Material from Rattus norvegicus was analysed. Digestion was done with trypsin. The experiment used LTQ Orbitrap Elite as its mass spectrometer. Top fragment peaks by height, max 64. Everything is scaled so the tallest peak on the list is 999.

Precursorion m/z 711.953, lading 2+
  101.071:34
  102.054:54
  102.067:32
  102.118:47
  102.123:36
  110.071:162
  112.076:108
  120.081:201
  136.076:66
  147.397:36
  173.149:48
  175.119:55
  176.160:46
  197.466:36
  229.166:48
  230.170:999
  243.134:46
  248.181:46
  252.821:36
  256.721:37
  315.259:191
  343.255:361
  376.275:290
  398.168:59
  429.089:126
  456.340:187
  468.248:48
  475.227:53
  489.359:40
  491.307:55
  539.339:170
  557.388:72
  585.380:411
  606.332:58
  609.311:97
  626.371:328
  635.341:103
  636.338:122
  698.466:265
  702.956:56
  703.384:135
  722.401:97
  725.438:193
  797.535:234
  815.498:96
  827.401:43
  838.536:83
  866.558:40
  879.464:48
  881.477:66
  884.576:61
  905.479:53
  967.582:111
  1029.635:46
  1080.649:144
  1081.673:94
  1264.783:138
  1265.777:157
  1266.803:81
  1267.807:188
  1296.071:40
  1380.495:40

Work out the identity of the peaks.
y1 376.275
y2 539.339
y3 626.371
y4 725.438
y7 1080.649
b1 343.255
b2 456.340
b3 585.380
b4 698.466
b5 797.535
b6 884.576
b6-H2O 866.558
a1 315.259
a3 557.388
precursor-H2O++ 702.956
internal LE 243.134
immonium E 102.054
immonium Y 136.076
tag ion 230.170

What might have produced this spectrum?
- [+229.1629]-LLEIVSYK[+229.1629] (0.99)

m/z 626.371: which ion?
It is y3 at m/z 626.371: the last 3 residues (SYK), charge 1+.

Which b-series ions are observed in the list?
b1, b2, b3, b4, b5 and b6.

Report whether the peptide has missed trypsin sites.
There are none.